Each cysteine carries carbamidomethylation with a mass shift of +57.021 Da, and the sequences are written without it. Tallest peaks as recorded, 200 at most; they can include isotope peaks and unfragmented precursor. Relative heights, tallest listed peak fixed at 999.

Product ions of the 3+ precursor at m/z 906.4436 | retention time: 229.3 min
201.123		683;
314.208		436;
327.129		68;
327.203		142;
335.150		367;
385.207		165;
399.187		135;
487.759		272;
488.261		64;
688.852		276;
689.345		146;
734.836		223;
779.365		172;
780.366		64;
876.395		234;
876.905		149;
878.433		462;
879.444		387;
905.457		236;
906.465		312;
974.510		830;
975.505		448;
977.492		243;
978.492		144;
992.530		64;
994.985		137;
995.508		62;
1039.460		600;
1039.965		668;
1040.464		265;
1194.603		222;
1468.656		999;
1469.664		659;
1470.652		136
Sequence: TVLVNLPDNPWPELVDWHAADCR
Confidence: 90%
Close rivals: n/a
Modified residues: only the fixed ones | Precursor error: +0.8 ppm | Cleavages seen: 6 of 22 | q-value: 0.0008 | From protein: Hydrolase, haloacid dehalogenase-like family (PP_4761, Q88DR2) | Position in protein: 167-189 | Taxon: Pseudomonas putida | Precursor neutral mass: 2716.309 Da | Residues whose order the peaks leave open: T1-V2, V4-L6, P7-N9, P10-W11, P12-D21, C22-R23
Assignments: 335.150 (y2), 1468.656 (y12), 734.836 (y12^2), 876.395 (y14^2), 1039.460 (y17^2), 201.123 (b2), 314.208 (b3), 327.129 (int(PDN)), 327.203 (int(LVN)), 1039.965 (y17^2+i), 1040.464 (y17^2+2i), 1469.664 (y12+i)

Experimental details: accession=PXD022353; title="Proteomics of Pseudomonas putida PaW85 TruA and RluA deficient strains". Biological source: Pseudomonas putida KT2440. The sample: strain: PaW85 (KT2440 isogenic); material: whole cells; genotype: rluA deletion; medium: M9 glucose + casamino acids; time: mid-log phase. The proteins underwent trypsin digestion. Recorded on LTQ Orbitrap XL.